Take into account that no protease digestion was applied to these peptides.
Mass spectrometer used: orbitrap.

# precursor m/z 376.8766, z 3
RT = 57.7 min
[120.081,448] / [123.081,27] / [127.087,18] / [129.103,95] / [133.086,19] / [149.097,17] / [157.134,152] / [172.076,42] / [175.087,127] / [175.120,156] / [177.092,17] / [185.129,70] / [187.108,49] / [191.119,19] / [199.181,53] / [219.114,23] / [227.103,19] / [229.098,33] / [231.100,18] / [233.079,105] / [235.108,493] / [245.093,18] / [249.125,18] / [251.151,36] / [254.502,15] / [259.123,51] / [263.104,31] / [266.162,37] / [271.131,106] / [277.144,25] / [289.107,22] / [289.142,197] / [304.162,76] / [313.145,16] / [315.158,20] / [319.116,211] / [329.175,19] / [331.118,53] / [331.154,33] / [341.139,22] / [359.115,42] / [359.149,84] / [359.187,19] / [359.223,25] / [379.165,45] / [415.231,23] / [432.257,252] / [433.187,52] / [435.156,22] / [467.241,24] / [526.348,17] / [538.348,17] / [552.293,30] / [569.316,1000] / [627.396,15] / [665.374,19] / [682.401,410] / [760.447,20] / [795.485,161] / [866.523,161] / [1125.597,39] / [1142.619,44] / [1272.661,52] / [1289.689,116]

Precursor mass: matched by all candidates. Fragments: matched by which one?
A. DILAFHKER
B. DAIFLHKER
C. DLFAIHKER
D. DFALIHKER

Answer: D

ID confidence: 99%
Matched peaks:
  175.120 y1
  304.162 y2
  432.257 y3
  569.316 y4
  682.401 y5
  795.485 y6
  866.523 y7
  263.104 b2
  415.231 y3-NH3
  552.293 y4-NH3
  665.374 y5-NH3
  245.093 b2-H2O
  235.108 a2
  157.134 int AL-CO
  185.129 int AL
  191.119 int FA-CO
  219.114 int FA
  251.151 int IH
  266.162 int HK
  120.081 Imm-F